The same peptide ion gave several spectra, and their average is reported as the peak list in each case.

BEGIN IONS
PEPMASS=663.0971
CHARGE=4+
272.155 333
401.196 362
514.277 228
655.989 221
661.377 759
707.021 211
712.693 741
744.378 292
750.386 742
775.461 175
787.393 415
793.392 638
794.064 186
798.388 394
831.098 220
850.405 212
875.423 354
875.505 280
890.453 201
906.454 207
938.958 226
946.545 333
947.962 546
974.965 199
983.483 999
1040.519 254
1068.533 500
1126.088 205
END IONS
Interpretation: SALELGIADAIHC(cam)HGGTATLTQIATK (90%)
Bonds covered: 11 of 25
Residues the ladder does not order: S1-A2, G6-I7, A10-I11, H12-T17, T19-L20, T21-K26
Peak identities: 983.483 [y19^2+], 661.377 [y6], 750.386 [y22^3+], 712.693 [y21^3+], 793.392 [y23^3+], 947.962 [y18^2+], 1068.533 [y21^2+], 798.388 [y15^2+], 401.196 [b4], 272.155 [b3], 946.545 [y9], 875.505 [y8], 514.277 [b5], 938.958 [y18-H2O^2+], 655.989 [y19^3+], 831.098 [y24^3+], 890.453 [y17^2+], 974.965 [y19-NH3^2+]

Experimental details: The sample was prepared from Zea mays. MS2 fragmentation method: CID.